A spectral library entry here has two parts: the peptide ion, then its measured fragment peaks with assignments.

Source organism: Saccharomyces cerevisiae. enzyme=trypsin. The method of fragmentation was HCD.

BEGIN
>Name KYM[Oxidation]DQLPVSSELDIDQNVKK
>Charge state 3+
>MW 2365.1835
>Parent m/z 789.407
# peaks
102.056	197 E immonium
110.072	108
129.103	468 y1-H2O
130.087	115 y1-NH3
136.077	130 Y immonium
147.114	202 y1
150.826	94
165.727	76
169.134	231 PV-CO internal
173.585	81
197.129	153 PV internal
199.221	78
201.126	144
217.083	101 SE internal
261.157	131
266.152	127 PVS-H2O internal
284.163	93 PVS internal
316.889	92
446.716	214 b7^2
457.229	87 LDID internal
537.305	102
562.252	159
616.383	162 y5
682.282	183 b5
731.401	439 y6
767.376	117 a6
786.921	163
795.376	1000 b6
844.496	303 y7
959.521	533 y8
961.514	116
991.502	230 b8
992.489	137
1072.608	293 y9
1288.708	148
1295.660	122
1375.721	279 y12
END
How sure: 0.99

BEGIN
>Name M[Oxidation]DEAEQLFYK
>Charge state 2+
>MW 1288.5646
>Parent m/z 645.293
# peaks
101.072	120 Q immonium
102.055	254 E immonium
110.072	88
120.081	444 F immonium
127.087	131
129.103	487 y1-H2O
130.087	312 y1-NH3
136.076	464 Y immonium
147.113	848 y1
153.067	71
171.150	103
175.120	122
181.062	70
191.086	110
199.072	395 b2-CH4SO
201.088	108 EA internal
217.065	380
242.151	82 QL internal
245.061	128 b2-H2O
258.110	112 EQ internal
263.071	1000 b2
282.075	135
283.144	114
292.167	71 y2-H2O
300.082	99
300.122	126
310.105	120
310.177	893 y2
326.100	200
328.116	287 b3-CH4SO
329.150	215 AEQ internal
338.185	89
353.184	82 EQL-H2O internal
371.195	90 EQL internal
374.102	74 b3-H2O
392.114	502 b3
442.232	118 AEQL internal
457.247	661 y3
463.154	134 b4
553.268	91
570.331	349 y4
576.766	119
583.198	76
592.189	70 b5
604.290	114
613.291	194 prec-CH4SO^2
633.850	75
656.256	98 b6-CH4SO
681.366	219 y5-NH3
686.305	94
696.281	77
698.392	339 y5
751.324	73
756.406	77
769.337	154 b7-CH4SO
809.434	135
827.432	509 y6
898.471	868 y7
1009.501	127 y8-H2O
1027.514	391 y8
1056.567	72
1142.541	279 y9
1152.524	319
1153.509	174
END
How sure: 0.99